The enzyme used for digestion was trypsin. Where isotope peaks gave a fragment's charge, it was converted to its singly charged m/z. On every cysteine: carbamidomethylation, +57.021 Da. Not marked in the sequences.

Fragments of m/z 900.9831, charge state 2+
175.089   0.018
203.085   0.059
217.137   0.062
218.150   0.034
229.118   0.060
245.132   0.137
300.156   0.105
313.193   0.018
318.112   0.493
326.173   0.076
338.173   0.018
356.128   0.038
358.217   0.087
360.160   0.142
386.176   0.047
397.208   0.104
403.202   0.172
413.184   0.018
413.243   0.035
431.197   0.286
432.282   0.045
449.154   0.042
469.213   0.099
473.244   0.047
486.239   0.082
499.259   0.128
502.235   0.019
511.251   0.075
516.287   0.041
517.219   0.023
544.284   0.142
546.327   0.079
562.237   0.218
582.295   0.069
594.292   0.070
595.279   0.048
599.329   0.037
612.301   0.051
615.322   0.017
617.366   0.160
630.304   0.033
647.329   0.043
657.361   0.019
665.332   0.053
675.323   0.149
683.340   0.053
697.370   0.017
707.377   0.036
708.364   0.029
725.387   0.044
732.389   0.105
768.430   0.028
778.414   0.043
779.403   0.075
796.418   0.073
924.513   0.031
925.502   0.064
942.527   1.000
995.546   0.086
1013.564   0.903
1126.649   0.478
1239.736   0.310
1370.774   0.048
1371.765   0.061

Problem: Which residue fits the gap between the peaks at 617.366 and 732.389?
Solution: The spacing comes out at 115.023. That corresponds to aspartate (D), residue mass 115.027.

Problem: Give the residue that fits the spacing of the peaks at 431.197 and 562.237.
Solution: The distance between the peaks is 131.040, which fits the residue mass of methionine (M), 131.040.

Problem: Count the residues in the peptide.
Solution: It contains 17 residues.

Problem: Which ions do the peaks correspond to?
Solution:
m/z 175.089: a2
m/z 203.085: b2
m/z 217.137: LM-CO internal
m/z 218.150: y2
m/z 229.118: DL internal
m/z 245.132: LM internal
m/z 300.156: ADL internal
m/z 318.112: b3
m/z 326.173: PLD internal
m/z 358.217: LML internal
m/z 360.160: DLM internal
m/z 397.208: APLD internal
m/z 403.202: a4
m/z 413.184: b4-H2O
m/z 431.197: b4
m/z 432.282: y4
m/z 473.244: DLML internal
m/z 511.251: PLDAN internal
m/z 546.327: y5
m/z 562.237: b5
m/z 612.301: PLDANT internal
m/z 617.366: y6
m/z 647.329: a6
m/z 675.323: b6
m/z 732.389: y7
m/z 924.513: y9-H2O
m/z 925.502: y9-NH3
m/z 942.527: y9
m/z 995.546: y10-H2O
m/z 1013.564: y10
m/z 1126.649: y11
m/z 1239.736: y12
m/z 1370.774: y13

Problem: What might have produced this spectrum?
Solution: MADLMLIAPLDANTLAK
Assignment confidence: confident

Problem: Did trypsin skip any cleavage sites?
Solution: No missed sites.